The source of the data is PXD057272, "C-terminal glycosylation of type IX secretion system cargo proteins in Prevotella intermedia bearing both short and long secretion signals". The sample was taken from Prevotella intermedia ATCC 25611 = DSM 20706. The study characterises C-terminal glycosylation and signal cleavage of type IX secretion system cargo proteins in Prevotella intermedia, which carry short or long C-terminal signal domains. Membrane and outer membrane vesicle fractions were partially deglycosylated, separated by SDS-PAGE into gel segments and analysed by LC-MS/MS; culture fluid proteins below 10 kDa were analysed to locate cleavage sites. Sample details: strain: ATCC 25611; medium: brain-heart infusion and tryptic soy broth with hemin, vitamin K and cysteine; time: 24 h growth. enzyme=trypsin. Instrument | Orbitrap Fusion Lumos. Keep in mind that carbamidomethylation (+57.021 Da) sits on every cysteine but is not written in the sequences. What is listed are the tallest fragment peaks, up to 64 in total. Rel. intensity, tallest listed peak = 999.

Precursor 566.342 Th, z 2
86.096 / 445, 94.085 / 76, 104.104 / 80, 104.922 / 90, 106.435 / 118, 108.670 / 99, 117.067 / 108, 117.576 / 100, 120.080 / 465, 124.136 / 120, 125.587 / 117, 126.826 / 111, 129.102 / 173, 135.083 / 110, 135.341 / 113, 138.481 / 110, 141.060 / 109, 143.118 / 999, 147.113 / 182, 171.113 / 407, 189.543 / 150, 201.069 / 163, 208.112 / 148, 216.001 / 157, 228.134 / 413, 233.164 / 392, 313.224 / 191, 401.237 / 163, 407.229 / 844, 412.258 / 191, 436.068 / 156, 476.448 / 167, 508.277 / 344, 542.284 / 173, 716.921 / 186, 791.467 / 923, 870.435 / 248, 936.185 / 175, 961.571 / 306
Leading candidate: GLGIALVTP(ox)FK
Estimated confidence: 75%
Alternative assignments: other, 25%
Neutral mass: 1130.669 Da
Peaks accounted for: {"immonium L/I": 86.096, "immonium F": 120.080, "y1-H2O": 129.102, "a2": 143.118, "y1": 147.113, "b2": 171.113, "b3": 228.134, "y3": 407.229, "b5": 412.258, "y4": 508.277, "y7": 791.467, "y9": 961.571}